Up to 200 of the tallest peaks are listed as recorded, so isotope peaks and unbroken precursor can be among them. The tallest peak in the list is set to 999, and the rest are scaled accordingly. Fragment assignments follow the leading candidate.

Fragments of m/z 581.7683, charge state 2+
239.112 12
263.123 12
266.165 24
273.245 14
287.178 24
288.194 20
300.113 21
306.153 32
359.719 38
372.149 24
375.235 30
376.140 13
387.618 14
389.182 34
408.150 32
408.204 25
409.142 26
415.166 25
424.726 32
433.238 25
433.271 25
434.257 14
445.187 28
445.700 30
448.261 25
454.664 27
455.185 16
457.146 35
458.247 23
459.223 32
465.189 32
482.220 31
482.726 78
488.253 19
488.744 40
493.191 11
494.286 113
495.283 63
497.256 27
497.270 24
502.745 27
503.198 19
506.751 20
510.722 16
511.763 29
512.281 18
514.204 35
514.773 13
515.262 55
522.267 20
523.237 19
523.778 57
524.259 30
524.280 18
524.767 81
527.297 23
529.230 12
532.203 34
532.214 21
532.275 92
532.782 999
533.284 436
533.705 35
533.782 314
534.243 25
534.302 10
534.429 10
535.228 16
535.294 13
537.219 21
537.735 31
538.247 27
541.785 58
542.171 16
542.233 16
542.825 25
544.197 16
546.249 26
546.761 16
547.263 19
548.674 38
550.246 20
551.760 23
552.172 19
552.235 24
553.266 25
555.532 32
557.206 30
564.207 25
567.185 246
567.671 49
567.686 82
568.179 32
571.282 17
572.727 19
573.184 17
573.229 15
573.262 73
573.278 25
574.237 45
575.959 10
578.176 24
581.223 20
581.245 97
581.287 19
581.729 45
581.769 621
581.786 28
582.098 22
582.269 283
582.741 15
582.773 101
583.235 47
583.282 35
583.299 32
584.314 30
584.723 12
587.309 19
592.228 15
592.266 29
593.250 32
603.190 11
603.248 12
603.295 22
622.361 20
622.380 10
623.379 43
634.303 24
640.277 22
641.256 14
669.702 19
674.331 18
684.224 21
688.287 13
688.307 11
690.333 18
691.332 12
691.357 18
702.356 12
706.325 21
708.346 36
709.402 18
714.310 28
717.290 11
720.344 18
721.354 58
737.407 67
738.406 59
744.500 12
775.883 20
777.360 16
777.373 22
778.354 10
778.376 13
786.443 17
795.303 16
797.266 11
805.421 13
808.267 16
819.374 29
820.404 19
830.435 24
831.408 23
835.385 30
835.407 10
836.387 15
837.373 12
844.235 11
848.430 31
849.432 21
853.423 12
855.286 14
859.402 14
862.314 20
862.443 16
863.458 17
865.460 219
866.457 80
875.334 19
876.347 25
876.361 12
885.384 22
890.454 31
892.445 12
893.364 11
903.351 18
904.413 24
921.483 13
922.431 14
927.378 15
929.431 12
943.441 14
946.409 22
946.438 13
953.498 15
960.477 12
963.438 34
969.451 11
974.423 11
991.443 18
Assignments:
372.149 → internal QQD
389.182 → b7-H3PO4++
433.238 → y7-H3PO4++
482.220 → y7++
494.286 → y4-H3PO4
497.270 → y8-H3PO4++
532.782 → precursor-H3PO4++
533.284 → precursor-H3PO4++ isotope
533.782 → precursor-H3PO4++ 2nd isotope
537.735 → y8-NH3++
546.249 → y8++
553.266 → b5-H2O
571.282 → b5
573.262 → precursor-NH3++
581.769 → precursor++
582.269 → precursor++ isotope
582.773 → precursor++ 2nd isotope
592.266 → y4
622.380 → y5-H3PO4
690.333 → b6-H2O
691.332 → b6-H2O isotope
702.356 → y5-H2O
708.346 → b6
720.344 → y5
737.407 → y6-H3PO4
738.406 → y6-H3PO4 isotope
777.373 → b7-H3PO4
778.376 → b7-H3PO4 isotope
835.385 → y6
836.387 → y6 isotope
865.460 → y7-H3PO4
866.457 → y7-H3PO4 isotope
875.334 → b7
890.454 → b8-H3PO4
946.409 → y7-NH3
963.438 → y7
Likeliest peptide: AQQDKHS[+79.9663]LR 99%
Modified residues: phosphorylation on S7; Formula: C44H76N17O18P; Calculated monoisotopic mass: 1161.5292 Da; Share of listed intensity explained: 48%; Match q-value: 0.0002; Species: Homo sapiens; Precursor neutral mass: 1161.522 Da; Stretches of unproven order: L8-R9

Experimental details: The sample under study is from Homo sapiens. The enzyme used for digestion was trypsin. The instrument used was autoflex.